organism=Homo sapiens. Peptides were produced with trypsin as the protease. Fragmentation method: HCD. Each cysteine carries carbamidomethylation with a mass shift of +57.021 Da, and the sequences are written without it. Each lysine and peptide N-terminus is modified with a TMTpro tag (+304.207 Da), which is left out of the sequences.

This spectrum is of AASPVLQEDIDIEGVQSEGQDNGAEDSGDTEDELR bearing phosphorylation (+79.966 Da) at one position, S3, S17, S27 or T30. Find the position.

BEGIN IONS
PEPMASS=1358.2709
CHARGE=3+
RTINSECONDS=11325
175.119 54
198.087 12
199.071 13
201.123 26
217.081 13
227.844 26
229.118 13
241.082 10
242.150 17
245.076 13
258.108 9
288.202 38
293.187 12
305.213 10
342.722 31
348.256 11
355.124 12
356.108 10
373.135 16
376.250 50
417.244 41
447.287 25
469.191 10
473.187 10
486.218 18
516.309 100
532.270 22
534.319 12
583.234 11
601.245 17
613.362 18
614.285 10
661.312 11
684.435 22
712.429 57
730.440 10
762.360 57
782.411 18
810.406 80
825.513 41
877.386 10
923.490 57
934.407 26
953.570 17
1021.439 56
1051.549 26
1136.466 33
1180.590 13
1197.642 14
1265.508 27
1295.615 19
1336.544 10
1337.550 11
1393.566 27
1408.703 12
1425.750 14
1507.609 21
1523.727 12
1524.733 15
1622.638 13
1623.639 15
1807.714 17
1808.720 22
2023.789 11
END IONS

The modification sits at S3, so the peptide is AAS(ph)PVLQEDIDIEGVQSEGQDNGAEDSGDTEDELR. ion(s): b5 at 810.406, b6 at 923.490 and b7 at 1051.549 | fits: S3 | does not fit: S17. When tested against b5 at 810.406, b6 at 923.490 and y9 at 1021.439, the placement at S3 holds and the placement at S27 does not. Checked against y6 at 762.360, b5 at 810.406 and b6 at 923.490: S3 fits, no fit for T30.

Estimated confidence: high
Assignments: 175.12 y1 | 199.07 SE-H2O internal | 201.12 DI-CO internal | 217.08 SE internal | 229.12 DI internal | 242.15 LQ internal | 245.08 ED internal | 258.11 QE internal | 288.20 y2 | 305.21 tag ion | 348.26 a1 | 355.12 QED-H2O internal | 373.14 QED internal | 376.25 b1 | 417.24 y3 | 447.29 b2 | 473.19 EDID internal | 486.22 LQED internal | 516.31 b3-H3PO4 | 532.27 y4 | 613.36 b4-H3PO4 | 614.29 b3 | 661.31 y5 | 712.43 b5-H3PO4 | 762.36 y6 | 782.41 a5 | 810.41 b5 | 825.51 b6-H3PO4 | 877.39 y7 | 923.49 b6 | 934.41 y8 | 953.57 b7-H3PO4 | 1021.44 y9 | 1051.55 b7 | 1136.47 y10 | 1180.59 b8 | 1197.64 b9-H3PO4 | 1265.51 y11 | 1295.62 b9 | 1336.54 y12 | 1337.55 y12 13C | 1393.57 y13 | 1408.70 b10 | 1425.75 b11-H3PO4 | 1507.61 y14 | 1523.73 b11 | 1524.73 b11 13C | 1622.64 y15 | 1623.64 y15 13C | 1807.71 y17 | 1808.72 y17 13C | 2023.79 y19